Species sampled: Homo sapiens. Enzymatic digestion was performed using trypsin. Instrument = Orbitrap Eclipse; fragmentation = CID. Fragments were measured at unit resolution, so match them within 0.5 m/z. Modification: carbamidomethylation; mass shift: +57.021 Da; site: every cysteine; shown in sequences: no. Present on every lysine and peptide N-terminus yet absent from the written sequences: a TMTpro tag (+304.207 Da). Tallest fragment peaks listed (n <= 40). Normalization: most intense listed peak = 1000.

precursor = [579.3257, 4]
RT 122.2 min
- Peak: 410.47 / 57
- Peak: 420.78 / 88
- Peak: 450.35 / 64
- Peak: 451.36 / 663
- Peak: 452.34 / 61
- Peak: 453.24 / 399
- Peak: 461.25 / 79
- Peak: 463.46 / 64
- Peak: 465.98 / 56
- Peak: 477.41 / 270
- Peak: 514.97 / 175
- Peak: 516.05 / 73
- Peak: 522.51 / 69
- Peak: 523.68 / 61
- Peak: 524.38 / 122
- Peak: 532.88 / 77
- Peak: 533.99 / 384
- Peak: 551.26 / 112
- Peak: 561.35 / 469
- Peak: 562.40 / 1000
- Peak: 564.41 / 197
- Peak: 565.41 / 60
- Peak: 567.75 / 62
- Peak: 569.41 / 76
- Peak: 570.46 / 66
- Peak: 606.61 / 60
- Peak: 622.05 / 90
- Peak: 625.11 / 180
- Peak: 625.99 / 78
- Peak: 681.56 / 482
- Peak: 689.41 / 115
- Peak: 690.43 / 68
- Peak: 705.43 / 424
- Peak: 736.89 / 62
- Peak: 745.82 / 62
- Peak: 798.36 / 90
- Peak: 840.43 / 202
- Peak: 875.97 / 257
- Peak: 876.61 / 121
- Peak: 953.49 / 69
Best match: EYENIIALQENELK - fairly confident, 90%
Calculated mass: 2313.2713 Da | Precursor mass error: +1.0 ppm | Matched intensity: 42% | Cleavages seen: 6 of 13 | Protein: Nucleobindin-2 (NUCB2, P80303) | Protein's organism: Homo sapiens | Observed mass: 2313.274 Da
Marked peaks: y1 (451.36) | y2 (564.41) | y6 2+ (532.88) | y8 2+ (625.11) | y9 2+ (681.56) | b4 (840.43) | b4 2+ (420.78) | b5 (953.49) | b5 2+ (477.41) | b6 2+ (533.99) | b12 2+ (875.97) | y1 iso1 (452.34) | y2 iso1 (565.41)